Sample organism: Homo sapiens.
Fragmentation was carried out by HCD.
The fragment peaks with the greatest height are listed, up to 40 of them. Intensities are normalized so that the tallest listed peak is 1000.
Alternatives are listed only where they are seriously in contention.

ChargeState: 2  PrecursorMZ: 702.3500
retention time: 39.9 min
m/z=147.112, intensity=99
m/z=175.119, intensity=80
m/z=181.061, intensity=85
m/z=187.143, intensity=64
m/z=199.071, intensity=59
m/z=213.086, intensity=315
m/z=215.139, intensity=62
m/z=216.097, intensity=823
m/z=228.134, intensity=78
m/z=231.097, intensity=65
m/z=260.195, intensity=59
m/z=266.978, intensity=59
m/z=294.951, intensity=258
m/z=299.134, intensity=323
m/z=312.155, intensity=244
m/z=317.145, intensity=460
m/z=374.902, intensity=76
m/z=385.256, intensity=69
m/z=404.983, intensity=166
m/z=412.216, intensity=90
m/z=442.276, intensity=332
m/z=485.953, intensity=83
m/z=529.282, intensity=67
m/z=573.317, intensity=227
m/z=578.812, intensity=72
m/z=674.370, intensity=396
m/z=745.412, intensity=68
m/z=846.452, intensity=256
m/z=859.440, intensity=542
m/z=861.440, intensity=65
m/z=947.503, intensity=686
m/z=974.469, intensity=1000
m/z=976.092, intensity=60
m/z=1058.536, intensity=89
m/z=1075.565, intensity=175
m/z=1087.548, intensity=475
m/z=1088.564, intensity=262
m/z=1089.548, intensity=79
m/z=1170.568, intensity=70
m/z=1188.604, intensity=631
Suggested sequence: SQTLN(+0.98)GQTMGPLR
Confidence: secure
Not ruled out: -
Molecular formula: C57H98N18O21S; Calculated mass: 1402.6875 Da; Error: -1.4 ppm; Matched intensity: 61%; Cleavages seen: 9 of 12; Source protein: Mastermind-like protein 2 (MAML2, Q8IZL2); Position in protein: 1033-1045; Order taken from the database: S1-Q2, G6-Q7, P11-L12
Matched peaks: 175.119 (y1), 187.143 (int(TL-CO)), 199.071 (b2-NH3), 215.139 (int(TL)), 216.097 (b2), 299.134 (b3-H2O), 317.145 (b3), 385.256 (y3), 412.216 (b4-H2O), 442.276 (y4), 573.317 (y5), 674.370 (y6), 859.440 (y8), 974.469 (y9), 1087.548 (y10), 1188.604 (y11)